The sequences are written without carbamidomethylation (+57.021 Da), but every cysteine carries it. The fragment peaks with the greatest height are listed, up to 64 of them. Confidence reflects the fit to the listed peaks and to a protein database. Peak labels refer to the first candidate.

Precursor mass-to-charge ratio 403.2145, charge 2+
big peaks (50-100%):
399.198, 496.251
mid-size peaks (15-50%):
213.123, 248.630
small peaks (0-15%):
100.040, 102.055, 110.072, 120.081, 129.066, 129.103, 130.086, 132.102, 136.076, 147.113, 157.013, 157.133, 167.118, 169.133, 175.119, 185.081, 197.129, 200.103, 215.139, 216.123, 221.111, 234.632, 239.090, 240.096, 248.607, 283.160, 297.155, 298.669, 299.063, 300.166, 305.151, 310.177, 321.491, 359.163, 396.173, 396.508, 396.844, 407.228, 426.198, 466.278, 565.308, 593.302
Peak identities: 147.113 (y1); 310.177 (y2); 407.228 (y3); 399.198 (b4); 496.251 (b5); 129.103 (y1-H2O); 130.086 (y1-NH3); 136.076 (imm(Y))
What it could be:
- NQVGPYK	about even

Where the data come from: Taxonomy: Mus musculus. Conditions of this sample: material: cerebrospinal fluid; time: adult. Proteins were cut into peptides with trypsin. Acquisition: HCD on Q Exactive.